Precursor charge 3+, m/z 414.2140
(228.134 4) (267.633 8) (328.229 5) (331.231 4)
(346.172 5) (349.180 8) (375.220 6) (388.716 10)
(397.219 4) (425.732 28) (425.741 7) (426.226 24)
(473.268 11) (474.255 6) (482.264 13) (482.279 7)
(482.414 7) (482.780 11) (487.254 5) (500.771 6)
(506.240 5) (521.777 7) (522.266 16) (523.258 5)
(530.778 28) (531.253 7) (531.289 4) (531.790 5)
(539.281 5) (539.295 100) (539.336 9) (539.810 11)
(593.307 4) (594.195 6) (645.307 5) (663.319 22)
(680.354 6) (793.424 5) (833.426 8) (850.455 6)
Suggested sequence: YNIGLSFDRR
Assignment confidence: probable
Modifications: none | Calculated mass: 1239.6360 Da | Error: -12.8 ppm | Matched intensity: 54% | Bonds covered: 6 of 9 | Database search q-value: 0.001 | Source protein: Uncharacterized protein (NEF87_002529, A0ABY6HUV7) | Residues: 60-69 | Organism: Candidatus Lokiarchaeum | Observed mass: 1239.620 Da
Annotated peaks: 228.13 is int NI; 397.22 is y6 2+; 425.73 is y7 2+; 473.27 is y8-H2O 2+; 482.28 is y8 2+; 506.24 is int SFDR; 530.78 is y9-NH3 2+; 539.30 is y9 2+; 593.31 is y4; 663.32 is y5-NH3; 680.35 is y5; 793.42 is y6; 833.43 is y7-NH3; 850.46 is y7

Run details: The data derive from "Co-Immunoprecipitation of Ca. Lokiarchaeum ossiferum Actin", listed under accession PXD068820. Source species: Candidatus Lokiarchaeum ossiferum. Experimental condition: material: formaldehyde-crosslinked cell lysate; treatment: IgG beads (control); extract: immunoprecipitation, on-bead digest. Proteolysis was carried out with trypsin. The measurements were made on timsTOF HT.